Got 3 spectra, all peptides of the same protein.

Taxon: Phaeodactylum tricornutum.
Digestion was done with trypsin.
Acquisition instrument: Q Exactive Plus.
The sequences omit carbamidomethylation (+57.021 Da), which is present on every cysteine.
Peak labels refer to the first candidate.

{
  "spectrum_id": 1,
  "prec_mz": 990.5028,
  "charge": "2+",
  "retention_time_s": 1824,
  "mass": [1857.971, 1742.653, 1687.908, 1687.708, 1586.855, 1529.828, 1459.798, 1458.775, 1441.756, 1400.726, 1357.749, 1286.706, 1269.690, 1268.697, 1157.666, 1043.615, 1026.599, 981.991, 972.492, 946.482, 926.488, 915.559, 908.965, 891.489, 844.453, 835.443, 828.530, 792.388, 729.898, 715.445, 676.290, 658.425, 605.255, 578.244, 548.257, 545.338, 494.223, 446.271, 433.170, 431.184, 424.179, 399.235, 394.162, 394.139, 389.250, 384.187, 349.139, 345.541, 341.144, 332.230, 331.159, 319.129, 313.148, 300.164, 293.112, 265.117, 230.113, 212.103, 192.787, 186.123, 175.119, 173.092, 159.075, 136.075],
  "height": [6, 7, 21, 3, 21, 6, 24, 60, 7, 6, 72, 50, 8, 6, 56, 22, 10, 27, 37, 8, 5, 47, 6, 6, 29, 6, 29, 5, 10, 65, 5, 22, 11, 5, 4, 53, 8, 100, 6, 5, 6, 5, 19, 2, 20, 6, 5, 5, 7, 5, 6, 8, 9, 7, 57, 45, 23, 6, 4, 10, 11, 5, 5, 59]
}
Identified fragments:
| m/z | ion |
|---|---|
| 332.230 | y_3 +GKK |
| 389.250 | y_4 +G |
| 446.271 | y_5 +G |
| 545.338 | y_6 +V |
| 658.425 | y_7 +L |
| 715.445 | y_8 +G |
| 828.530 | y_9 +L |
| 915.559 | y_10 +S |
| 1043.615 | y_11 +Q |
| 1157.666 | y_12 +N |
| 1286.706 | y_13 +E |
| 1357.749 | y_14 +A |
| 1458.775 | y_15 +T |
| 729.898 | y_15++ |
| 1529.828 | y_16 +A |
| 1586.855 | y_17 +G |
| 1687.908 | y_18 +T |
| 844.453 | y_18++ |
| 908.965 | y_19++ +E |
| 293.112 | b_2 +YE |
| 394.162 | b_3 +T |
| 1026.599 | y_11-NH3 |
| 1268.697 | y_13-H2O |
| 1269.690 | y_13-NH3 |
| 1441.756 | y_15-NH3 |
| 835.443 | y_18-H2O++ |
| 433.170 | b_4-H2O |
| 605.255 | b_6-H2O |
| 676.290 | b_7-H2O |
| 265.117 | a_2 |
| 981.991 | parent-NH3++ |
| 159.075 | internal-TG |
| 173.092 | internal-AT |
| 186.123 | internal-GK |
| 212.103 | internal-TGA-H2O |
| 230.113 | internal-TGA |
| 300.164 | internal-GGGK |
| 331.159 | internal-TGAT |
| 136.075 | immonium Y |
Putative IDs:
- YETGATAENQSLGLVGGGKK - 0.99

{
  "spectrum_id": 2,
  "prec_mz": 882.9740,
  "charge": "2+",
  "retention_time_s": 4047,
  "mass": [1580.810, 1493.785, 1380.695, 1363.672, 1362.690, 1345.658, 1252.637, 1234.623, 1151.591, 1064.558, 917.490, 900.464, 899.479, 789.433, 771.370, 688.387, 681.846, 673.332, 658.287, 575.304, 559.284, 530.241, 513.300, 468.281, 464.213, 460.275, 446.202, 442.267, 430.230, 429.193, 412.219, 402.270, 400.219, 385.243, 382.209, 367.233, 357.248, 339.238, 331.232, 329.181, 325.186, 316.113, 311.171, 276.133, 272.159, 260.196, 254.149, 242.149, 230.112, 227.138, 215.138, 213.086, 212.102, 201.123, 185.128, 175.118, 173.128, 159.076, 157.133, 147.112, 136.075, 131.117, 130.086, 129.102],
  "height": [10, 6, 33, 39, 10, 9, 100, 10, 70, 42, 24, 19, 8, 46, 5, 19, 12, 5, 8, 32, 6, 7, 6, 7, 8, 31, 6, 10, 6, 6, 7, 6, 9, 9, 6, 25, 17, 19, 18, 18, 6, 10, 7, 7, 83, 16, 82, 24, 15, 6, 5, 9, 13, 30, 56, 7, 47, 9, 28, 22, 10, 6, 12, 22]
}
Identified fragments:
| m/z | ion |
|---|---|
| 147.112 | y_1 +K |
| 260.196 | y_2 +L |
| 331.232 | y_3 +A |
| 460.275 | y_4 +E |
| 575.304 | y_5 +D |
| 688.387 | y_6 +L |
| 789.433 | y_7 +T |
| 917.490 | y_8 +Q |
| 1064.558 | y_9 +F |
| 1151.591 | y_10 +S |
| 1252.637 | y_11 +T |
| 1380.695 | y_12 +Q |
| 1493.785 | y_13 +L |
| 1580.810 | y_14 +S |
| 185.128 | b_2 +LA |
| 272.159 | b_3 +S |
| 385.243 | b_4 +L |
| 513.300 | b_5 +Q |
| 129.102 | y_1-H2O |
| 130.086 | y_1-NH3 |
| 442.267 | y_4-H2O |
| 899.479 | y_8-H2O |
| 900.464 | y_8-NH3 |
| 1234.623 | y_11-H2O |
| 1362.690 | y_12-H2O |
| 1363.672 | y_12-NH3 |
| 681.846 | y_12-H2O++ |
| 254.149 | b_3-H2O |
| 367.233 | b_4-H2O |
| 157.133 | a_2 |
| 357.248 | a_4 |
| 159.076 | internal-AS |
| 173.128 | internal-SL-CO |
| 201.123 | internal-SL |
| 212.102 | internal-QT-H2O |
| 215.138 | internal-TL |
| 230.112 | internal-QT |
| 242.149 | internal-LQ |
| 276.133 | internal-FQ |
| 311.171 | internal-SLQ-H2O |
| 316.113 | internal-DEA |
| 329.181 | internal-SLQ |
| 400.219 | internal-ASLQ |
| 429.193 | internal-LDEA |
| 430.230 | internal-SLQT |
| 464.213 | internal-QTSF |
Putative IDs:
- LASLQTSFQTLDEALK - 0.99

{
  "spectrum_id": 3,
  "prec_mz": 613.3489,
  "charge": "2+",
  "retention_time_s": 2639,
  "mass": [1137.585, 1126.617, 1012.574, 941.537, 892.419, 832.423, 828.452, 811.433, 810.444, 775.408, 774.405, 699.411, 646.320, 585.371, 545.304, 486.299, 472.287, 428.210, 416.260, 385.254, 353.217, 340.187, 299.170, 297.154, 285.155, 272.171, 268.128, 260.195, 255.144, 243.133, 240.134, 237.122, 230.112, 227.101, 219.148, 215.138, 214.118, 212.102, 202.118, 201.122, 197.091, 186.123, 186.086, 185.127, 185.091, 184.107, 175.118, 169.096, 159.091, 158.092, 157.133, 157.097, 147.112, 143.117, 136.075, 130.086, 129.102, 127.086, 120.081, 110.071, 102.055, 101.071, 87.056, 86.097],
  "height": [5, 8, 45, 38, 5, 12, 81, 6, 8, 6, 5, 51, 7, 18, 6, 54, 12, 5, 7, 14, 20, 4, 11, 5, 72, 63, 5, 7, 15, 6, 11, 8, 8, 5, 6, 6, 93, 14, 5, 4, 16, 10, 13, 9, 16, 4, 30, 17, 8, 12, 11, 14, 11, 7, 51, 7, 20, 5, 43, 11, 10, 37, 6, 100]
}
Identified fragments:
| m/z | ion |
|---|---|
| 175.118 | y_1 +R |
| 272.171 | y_2 +P |
| 385.254 | y_3 +I |
| 486.299 | y_4 +T |
| 585.371 | y_5 +V |
| 699.411 | y_6 +N |
| 828.452 | y_7 +E |
| 941.537 | y_8 +L |
| 1012.574 | y_9 +A |
| 1126.617 | y_10 +N |
| 214.118 | b_2 +VN |
| 285.155 | b_3 +A |
| 158.092 | y_1-NH3 |
| 255.144 | y_2-NH3 |
| 810.444 | y_7-H2O |
| 811.433 | y_7-NH3 |
| 197.091 | b_2-NH3 |
| 268.128 | b_3-NH3 |
| 186.123 | a_2 |
| 157.133 | internal-AL-CO |
| 185.127 | internal-AL |
| 186.086 | internal-NA |
| 201.122 | internal-VT |
| 215.138 | internal-TI |
| 243.133 | internal-LE |
| 299.170 | internal-NAL |
| 428.210 | internal-NALE |
| 86.097 | immonium L/I |
| 87.056 | immonium N |
| 102.055 | immonium E |
Putative IDs:
- VNALENVTIPR - 0.99

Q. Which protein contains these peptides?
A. Vacuolar ATP synthase subunit D (PHATRDRAFT_51058, B7G360).

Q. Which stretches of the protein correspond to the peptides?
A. YETGATAENQSLGLVGGGKK (107-126), LASLQTSFQTLDEALK (144-159), VNALENVTIPR (165-175).

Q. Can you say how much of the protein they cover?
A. 18% coverage, from 47 of 255 residues.